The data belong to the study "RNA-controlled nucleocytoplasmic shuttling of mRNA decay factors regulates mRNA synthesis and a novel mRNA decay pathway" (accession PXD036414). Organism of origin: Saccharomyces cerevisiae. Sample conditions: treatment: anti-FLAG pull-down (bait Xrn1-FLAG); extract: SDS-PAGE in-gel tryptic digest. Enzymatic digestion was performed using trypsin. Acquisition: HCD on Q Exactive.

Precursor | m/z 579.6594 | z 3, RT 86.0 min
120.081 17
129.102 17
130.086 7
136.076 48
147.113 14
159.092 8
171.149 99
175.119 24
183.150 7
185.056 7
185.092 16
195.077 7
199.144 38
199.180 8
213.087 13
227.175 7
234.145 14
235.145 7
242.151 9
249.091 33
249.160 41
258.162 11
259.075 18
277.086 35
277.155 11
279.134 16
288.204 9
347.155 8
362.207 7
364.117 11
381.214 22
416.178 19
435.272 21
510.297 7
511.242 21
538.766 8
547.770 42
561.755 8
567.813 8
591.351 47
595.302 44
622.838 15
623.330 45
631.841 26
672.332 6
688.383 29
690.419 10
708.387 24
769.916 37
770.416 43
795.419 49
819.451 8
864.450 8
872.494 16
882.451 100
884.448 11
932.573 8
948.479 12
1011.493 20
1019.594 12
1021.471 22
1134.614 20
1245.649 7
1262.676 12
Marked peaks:
120.081 imm(F)
129.102 y1-H2O
130.086 y1-NH3
136.076 imm(Y)
147.113 y1
171.149 a2
199.144 b2
234.145 y2
242.151 int IQ
249.160 int YI-CO
277.155 int YI
362.207 b3
381.214 y3
510.297 y9^2
567.813 y10^2
591.351 y5
622.838 y11-H2O^2
623.330 y11-NH3^2
631.841 y11^2
688.383 y12^2
690.419 y6
769.916 y13^2
770.416 y13^2 isotope
819.451 y14^2
1019.594 y9
1134.614 y10
1245.649 y11-NH3
1262.676 y11
Suggested sequence: VVYIQDSGK(cam)VPIFSK
Assignment confidence: 0.70